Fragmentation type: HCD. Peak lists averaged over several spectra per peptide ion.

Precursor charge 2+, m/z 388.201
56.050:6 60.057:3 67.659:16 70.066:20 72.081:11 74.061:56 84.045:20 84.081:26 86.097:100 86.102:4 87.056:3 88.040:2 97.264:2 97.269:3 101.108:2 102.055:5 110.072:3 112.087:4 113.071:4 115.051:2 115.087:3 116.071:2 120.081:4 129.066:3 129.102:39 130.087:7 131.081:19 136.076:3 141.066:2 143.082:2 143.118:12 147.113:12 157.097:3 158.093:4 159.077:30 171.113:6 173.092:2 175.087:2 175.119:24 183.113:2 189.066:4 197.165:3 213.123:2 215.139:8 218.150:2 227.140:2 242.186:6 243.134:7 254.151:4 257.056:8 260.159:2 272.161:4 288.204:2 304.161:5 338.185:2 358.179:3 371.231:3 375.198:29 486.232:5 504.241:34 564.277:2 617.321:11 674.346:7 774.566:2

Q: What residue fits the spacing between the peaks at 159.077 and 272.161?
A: That is a gap of 113.084, so it matches leucine or isoleucine (L/I) (residue mass 113.084).

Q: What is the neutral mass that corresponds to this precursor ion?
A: Neutral mass = 2 × (m/z − 1.00728) = 774.387 Da.

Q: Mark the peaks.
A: 175.119 [y1 +R], 304.161 [y2 +E], 375.198 [y3 +A], 504.241 [y4 +E], 617.321 [y5 +L], 674.346 [y6 +G], 159.077 [b2 +TG], 272.161 [b3 +L], 158.093 [y1-NH3], 486.232 [y4-H2O], 141.066 [b2-H2O], 254.151 [b3-H2O], 74.061 [a1], 131.081 [a2], 143.118 [internal GL-CO], 171.113 [internal GL], 215.139 [internal LE-CO], 243.134 [internal LE], 84.045 [imm(E-H2O)], 86.097 [imm(L/I)], 102.055 [imm(E)], 112.087 [imm(R-NH3)]

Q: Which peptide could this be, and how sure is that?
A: TGLEAER
Assignment confidence: high

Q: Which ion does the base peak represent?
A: m/z 86.097 is identified as imm(L/I), representing the immonium ion of leucine or isoleucine.